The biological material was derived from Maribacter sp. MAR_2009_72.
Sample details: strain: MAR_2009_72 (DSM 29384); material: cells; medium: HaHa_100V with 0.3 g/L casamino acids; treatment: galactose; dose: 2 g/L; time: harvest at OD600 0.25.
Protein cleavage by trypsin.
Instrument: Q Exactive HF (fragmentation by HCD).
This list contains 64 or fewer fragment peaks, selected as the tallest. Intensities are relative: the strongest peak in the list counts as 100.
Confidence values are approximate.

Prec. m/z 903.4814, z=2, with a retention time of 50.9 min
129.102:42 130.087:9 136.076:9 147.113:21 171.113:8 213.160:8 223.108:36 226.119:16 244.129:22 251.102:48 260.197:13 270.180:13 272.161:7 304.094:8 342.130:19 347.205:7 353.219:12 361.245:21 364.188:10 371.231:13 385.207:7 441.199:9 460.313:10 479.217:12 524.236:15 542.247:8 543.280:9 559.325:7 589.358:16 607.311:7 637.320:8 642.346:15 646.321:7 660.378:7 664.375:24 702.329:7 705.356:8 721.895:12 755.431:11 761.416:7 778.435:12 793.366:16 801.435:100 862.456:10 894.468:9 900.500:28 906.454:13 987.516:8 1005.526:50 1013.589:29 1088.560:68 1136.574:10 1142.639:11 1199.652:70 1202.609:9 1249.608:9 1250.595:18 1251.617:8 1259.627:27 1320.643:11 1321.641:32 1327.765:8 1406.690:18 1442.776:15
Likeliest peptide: SYIDKGELVPDEVTIK
Probability correct: 99%
Modified residues: none
Elemental formula: C81H132N18O28
Precursor mass error: +1.3 ppm
Explained intensity: 65%
Backbone bonds with an ion: 13 of 15
Protein: Adenylate kinase (adk, A0A1H4N3L5)
Order taken from the database: S1-Y2, P10-D11
Explained peaks:
147.113 → y1
260.197 → y2
361.245 → y3
460.313 → y4
589.358 → y5
801.435 → y7
900.500 → y8
1013.589 → y9
1142.639 → y10
1199.652 → y11
1327.765 → y12
664.375 → y12²⁺
1442.776 → y13
721.895 → y13²⁺
778.435 → y14²⁺
251.102 → b2
364.188 → b3
479.217 → b4
607.311 → b5
793.366 → b7
906.454 → b8
1005.526 → b9
129.102 → y1-H2O
130.087 → y1-NH3
646.321 → b6-H2O
987.516 → b9-H2O
543.280 → b10-NH3²⁺
223.108 → a2
894.468 → precursor-H2O²⁺
213.160 → LV internal
244.129 → DK internal
342.130 → PDE internal
441.199 → VPDE internal
542.247 → PDEVT internal
136.076 → Y immonium
Apparently also in the isolation window: IGVMFGNPETTTGGNALK (2+, m/z 903.96): b2 171.113, b3 270.180, y8 761.416, y11 1088.560, y12 1202.609, y13 1259.627, y14 1406.690